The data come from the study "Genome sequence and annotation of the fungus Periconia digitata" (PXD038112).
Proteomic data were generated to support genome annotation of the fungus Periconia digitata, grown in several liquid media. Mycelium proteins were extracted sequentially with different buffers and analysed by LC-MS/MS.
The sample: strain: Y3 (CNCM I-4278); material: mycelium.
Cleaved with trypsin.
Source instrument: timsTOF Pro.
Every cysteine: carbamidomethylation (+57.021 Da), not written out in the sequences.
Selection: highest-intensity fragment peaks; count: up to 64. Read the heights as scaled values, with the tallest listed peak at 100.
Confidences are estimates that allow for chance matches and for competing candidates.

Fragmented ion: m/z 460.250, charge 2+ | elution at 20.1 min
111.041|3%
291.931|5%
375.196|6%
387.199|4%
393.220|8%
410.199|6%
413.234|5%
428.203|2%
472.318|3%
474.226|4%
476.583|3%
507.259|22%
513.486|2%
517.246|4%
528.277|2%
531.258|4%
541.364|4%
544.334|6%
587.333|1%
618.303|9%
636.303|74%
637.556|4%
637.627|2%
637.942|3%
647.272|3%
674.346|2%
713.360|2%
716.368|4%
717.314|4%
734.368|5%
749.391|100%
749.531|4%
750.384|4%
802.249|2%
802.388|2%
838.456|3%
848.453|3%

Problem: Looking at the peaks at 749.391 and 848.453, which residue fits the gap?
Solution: They sit 99.062 apart, and that matches valine (V) (residue mass 99.068).

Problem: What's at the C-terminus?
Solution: Residue: arginine (R).

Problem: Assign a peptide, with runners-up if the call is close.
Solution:
1. AVLENAFR (high)

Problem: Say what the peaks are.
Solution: 375.196 y6 2+ | 393.220 y3 | 413.234 b4 | 507.259 y4 | 636.303 y5 | 749.391 y6 | 848.453 y7

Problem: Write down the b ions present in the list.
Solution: b4.